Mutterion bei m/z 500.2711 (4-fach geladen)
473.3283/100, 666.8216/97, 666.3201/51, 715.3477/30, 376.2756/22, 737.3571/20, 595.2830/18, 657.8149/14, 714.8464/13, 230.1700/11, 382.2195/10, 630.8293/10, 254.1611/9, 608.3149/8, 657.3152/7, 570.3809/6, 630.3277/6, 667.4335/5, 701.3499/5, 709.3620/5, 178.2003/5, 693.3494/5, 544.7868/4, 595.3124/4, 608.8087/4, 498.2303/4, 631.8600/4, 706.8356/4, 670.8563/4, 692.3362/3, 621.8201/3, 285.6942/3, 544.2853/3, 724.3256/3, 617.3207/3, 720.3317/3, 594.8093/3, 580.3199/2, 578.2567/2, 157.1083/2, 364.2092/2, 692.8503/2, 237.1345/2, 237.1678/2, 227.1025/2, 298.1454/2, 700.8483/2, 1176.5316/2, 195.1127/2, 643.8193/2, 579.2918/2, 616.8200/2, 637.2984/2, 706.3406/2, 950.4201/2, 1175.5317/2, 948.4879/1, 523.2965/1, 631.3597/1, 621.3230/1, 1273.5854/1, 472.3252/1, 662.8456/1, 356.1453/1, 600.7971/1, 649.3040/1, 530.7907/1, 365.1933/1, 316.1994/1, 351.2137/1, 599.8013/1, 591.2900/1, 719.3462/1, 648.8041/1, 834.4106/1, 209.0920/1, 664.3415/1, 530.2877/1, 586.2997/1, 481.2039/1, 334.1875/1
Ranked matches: {"RPQPEEPPREDPPPK(tmt)": 0.99}
Modifications: a TMT 6/10/11-plex tag on K15
Precursor error: +1.0 ppm
Cleavages seen: 11 of 14
Observed mass: 1997.055 Da
Stretches of unproven order: R1-P2, P4-E5, P8-R9
Annotation: 473.3283 = y2+; 666.3201 = b11++; 376.2756 = y1+; 737.3571 = b6+; 595.2830 = int(PPRED); 714.8464 = b12++; 230.1700 = whole tag; 382.2195 = b3+; 254.1611 = b2+; 608.3149 = b5+; 657.3152 = b11-H2O++; 570.3809 = y3+; 667.4335 = y4+; 709.3620 = a6+; 608.8087 = b10++; 498.2303 = int(PRED); 692.3362 = int(PPREDP); 285.6942 = y3++; 544.2853 = b9++; 720.3317 = b6-NH3+; 580.3199 = a5+; 364.2092 = b3-H2O+; 237.1345 = b2-NH3+; 237.1678 = y2++; 227.1025 = int(PE); 195.1127 = int(PP); 631.3597 = y9++; 356.1453 = int(PEE); 365.1933 = b3-NH3+; 351.2137 = int(PPR); 599.8013 = b10-H2O++; 591.2900 = b5-NH3+; 719.3462 = b6-H2O+; 834.4106 = b7+; 209.0920 = int(PE-H2O)

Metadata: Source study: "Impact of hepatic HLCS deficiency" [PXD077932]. Sample organism: Mus musculus. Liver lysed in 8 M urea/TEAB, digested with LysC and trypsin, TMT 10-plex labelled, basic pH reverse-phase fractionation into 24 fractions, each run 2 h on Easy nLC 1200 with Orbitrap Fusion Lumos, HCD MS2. Enzyme: trypsin. The instrument in this experiment was Orbitrap Fusion Lumos; ions were fragmented by HCD.